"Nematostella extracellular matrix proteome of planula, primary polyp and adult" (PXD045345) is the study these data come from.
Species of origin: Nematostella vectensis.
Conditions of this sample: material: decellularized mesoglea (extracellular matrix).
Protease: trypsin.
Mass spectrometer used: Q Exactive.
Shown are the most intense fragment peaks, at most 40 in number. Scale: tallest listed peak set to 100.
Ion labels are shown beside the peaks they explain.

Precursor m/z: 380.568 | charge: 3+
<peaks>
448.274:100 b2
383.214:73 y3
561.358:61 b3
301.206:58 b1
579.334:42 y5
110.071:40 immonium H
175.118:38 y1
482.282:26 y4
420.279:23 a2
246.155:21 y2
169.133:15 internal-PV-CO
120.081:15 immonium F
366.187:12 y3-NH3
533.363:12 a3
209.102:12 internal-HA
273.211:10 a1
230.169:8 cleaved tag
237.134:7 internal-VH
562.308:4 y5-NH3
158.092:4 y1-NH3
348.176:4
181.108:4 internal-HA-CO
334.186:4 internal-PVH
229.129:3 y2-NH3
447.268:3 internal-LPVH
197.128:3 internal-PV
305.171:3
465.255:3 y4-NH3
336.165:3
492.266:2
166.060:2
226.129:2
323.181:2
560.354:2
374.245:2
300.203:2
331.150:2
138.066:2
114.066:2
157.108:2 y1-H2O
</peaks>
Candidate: (tmt)-AFLPVHAR
Match confidence: 99%
Elemental formula: C51[13C]4H87N14[15N]O11; Share of listed intensity explained: 95%; Cleavages seen: 7 of 7; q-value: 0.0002; Protein: Vitellogenin (NEMVEDRAFT_v1g205229, A7S177); Position in protein: 901-908; Neutral mass: 1138.682 Da; Order not shown by the fragments: none